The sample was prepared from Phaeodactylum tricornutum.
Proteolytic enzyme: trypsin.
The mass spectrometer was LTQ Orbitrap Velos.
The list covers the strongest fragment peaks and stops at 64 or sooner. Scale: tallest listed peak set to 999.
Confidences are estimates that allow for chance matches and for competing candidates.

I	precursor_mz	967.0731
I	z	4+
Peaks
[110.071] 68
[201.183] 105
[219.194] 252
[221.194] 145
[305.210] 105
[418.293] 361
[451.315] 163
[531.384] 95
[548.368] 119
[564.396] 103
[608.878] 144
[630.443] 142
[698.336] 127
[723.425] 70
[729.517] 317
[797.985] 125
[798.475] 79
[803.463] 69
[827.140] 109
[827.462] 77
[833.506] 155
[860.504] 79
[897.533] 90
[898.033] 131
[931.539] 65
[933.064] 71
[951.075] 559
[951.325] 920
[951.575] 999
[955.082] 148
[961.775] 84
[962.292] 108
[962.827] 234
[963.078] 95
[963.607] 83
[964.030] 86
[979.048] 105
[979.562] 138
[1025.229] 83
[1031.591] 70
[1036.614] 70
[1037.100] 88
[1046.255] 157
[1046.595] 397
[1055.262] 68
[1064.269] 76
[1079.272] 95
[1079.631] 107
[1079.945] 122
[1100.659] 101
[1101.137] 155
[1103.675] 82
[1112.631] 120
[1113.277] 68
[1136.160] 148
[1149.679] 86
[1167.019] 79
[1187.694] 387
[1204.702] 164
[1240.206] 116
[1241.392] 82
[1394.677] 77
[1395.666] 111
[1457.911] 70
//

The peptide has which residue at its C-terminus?
Lysine (K)

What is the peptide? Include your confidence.
(itraq8)-IIVVPGYGLAVAHAQYPLK(itraq8)EM(ox)VDVLIK(itraq8)
Match confidence: almost certain, 99%

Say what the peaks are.
m/z 110.071: immonium H
m/z 305.210: intact tag
m/z 418.293: b(1)
m/z 451.315: y(1)
m/z 531.384: b(2)
m/z 564.396: y(2)
m/z 630.443: b(3)
m/z 729.517: b(4)
m/z 797.985: b(13) 2+
m/z 803.463: y(15) 3+
m/z 827.140: y(16) 3+
m/z 833.506: b(14) 2+
m/z 897.533: b(15) 2+
m/z 898.033: y(10)-NH3 2+
m/z 951.075: precursor-CH4SO 4+
m/z 951.325: precursor-CH4SO 4+ isotope
m/z 951.575: precursor-CH4SO 4+ 2nd isotope
m/z 955.082: y(11) 2+
m/z 962.827: precursor-NH3 4+
m/z 963.078: precursor-NH3 4+ isotope
m/z 979.048: b(16) 2+
m/z 1036.614: y(12) 2+
m/z 1046.255: y(23) 3+
m/z 1046.595: y(23) 3+ isotope
m/z 1079.272: y(24) 3+
m/z 1100.659: y(13) 2+
m/z 1103.675: b(8)
m/z 1136.160: y(14) 2+
m/z 1204.702: y(15) 2+
m/z 1240.206: y(16) 2+
m/z 1457.911: b(12)

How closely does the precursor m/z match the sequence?
Theory gives m/z 967.0753; the error is then -2.2 ppm.

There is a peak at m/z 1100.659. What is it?
m/z 1100.659 represents y(13) 2+, namely the last 13 residues (QYPLKEMVDVLIK), charge 2+.